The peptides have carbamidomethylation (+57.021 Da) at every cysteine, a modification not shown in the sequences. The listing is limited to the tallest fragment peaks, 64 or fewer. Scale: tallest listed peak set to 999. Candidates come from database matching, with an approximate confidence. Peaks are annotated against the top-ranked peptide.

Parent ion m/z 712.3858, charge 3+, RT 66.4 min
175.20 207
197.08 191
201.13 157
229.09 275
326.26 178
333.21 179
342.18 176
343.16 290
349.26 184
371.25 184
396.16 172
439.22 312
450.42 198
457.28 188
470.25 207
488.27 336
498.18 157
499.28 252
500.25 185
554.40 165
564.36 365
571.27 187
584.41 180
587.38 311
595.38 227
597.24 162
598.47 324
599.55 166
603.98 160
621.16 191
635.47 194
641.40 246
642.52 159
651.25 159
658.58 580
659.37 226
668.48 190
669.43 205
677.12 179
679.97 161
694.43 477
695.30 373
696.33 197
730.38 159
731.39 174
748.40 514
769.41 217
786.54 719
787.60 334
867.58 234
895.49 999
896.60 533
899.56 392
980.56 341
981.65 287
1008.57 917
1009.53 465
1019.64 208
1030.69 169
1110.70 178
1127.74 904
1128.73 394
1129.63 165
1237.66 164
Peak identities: y1 175.20, a3 343.16, b3 371.25, y8²⁺ 450.42, y4 488.27, y10²⁺ 564.36, y5 587.38, y11²⁺ 621.16, y6-NH3 641.40, y6 658.58, y12²⁺ 694.43, b6-H2O or b12-H2O²⁺ 730.38, b6-NH3 731.39, b6 748.40, y7 786.54, y7+i 787.60, b7 895.49, b7+i 896.60, y8 899.56, b8 1008.57, b8+i 1009.53, y9 1030.69, y10-NH3 1110.70, y10 1127.74, y10+i 1128.73
Best hit: RVDFETFLPMLQAVAKNR
Estimated confidence: 0.99
Mods: none; Monoisotopic mass: 2134.1357 Da; Precursor mass error: -0.1 ppm; Protein: Myosin light chain 6B (Myl6b, Q8CI43); Organism: Mus musculus; Precursor neutral mass: 2134.136 Da; Residues whose order the peaks leave open: R1-D3, F4-T6, A15-N17

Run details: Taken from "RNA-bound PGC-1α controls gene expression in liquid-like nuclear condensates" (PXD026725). The sample was sourced from Mus musculus. Proteins were subjected to digestion with trypsin. Low-resolution MS/MS; allow 0.5 m/z on fragment masses.